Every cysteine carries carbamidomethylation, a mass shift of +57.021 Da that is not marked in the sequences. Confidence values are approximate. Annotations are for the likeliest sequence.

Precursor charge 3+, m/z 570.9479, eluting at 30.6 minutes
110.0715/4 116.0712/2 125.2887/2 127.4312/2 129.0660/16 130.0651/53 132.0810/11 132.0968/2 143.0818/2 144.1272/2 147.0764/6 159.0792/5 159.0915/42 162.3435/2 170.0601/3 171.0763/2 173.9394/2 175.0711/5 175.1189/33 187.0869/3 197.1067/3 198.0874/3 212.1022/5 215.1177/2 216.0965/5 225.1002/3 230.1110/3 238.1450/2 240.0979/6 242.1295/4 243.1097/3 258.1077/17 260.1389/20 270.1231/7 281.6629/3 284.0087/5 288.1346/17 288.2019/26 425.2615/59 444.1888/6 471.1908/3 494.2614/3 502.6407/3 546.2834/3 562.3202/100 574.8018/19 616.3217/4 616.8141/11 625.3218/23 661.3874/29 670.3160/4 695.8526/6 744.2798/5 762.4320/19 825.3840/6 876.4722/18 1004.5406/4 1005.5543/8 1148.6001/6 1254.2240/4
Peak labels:
175.1189 → y1 +R
288.2019 → y2 +I
425.2615 → y3 +H
562.3202 → y4 +H
281.6629 → y4^2
661.3874 → y5 +V
762.4320 → y6 +T
876.4722 → y7 +N
1004.5406 → y8 +Q
546.2834 → y9^2 +S
1148.6001 → y10 +G
574.8018 → y10^2
625.3218 → y11^2 +T
175.0711 → b2 +SS
494.2614 → y8-NH3^2
616.3217 → y11-H2O^2
616.8141 → y11-NH3^2
258.1077 → b3-H2O
444.1888 → b4-H2O
147.0764 → a2
198.0874 → SQ-H2O internal
216.0965 → SQ internal
243.1097 → QN internal
260.1389 → TW-CO internal
270.1231 → TW-H2O internal
288.1346 → TW internal
110.0715 → H immonium
159.0915 → W immonium
Match: SSTWTGSQNTVHHIR 99%
Chemical formula: C72H111N25O24
Protein's organism: Homo sapiens
Neutral mass: 1709.822 Da
Residues whose order the peaks leave open: T3-W4

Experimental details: The sample was prepared from Homo sapiens. enzyme=trypsin. The spectra were recorded with HCD fragmentation.